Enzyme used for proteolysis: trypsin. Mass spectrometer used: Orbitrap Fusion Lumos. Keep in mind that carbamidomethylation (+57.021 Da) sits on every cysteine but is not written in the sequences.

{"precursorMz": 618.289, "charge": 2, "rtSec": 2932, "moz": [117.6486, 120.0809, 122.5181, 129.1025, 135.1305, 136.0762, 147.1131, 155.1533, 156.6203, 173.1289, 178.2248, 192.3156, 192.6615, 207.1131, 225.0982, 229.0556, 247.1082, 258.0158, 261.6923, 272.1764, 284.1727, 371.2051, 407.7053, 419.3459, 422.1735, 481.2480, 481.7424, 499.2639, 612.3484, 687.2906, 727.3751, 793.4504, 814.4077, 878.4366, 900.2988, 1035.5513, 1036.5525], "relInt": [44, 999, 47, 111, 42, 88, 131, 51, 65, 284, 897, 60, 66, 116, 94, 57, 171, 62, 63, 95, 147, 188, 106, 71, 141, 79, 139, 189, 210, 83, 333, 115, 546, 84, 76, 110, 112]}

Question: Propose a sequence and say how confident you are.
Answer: [Gln->pyro-Glu]-QYFSDIQSHK (near certain, 99%)

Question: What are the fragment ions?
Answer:
imm(F) 120.0809
y1-H2O 129.1025
imm(Y) 136.0762
y1 147.1131
internal-SH 225.0982
a2 247.1082
y2 284.1727
y3 371.2051
y7²⁺ 407.7053
b3 422.1735
y4 499.2639
y5 612.3484
y6 727.3751
y7 814.4077

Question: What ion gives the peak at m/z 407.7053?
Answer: The ion at m/z 407.7053 is y7²⁺, corresponding to the last 7 residues (SDIQSHK), charge 2+.

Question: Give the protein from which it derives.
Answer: DNA topoisomerase 2 (PBANKA_1011400, A0A509AJ99), residues 668 to 677.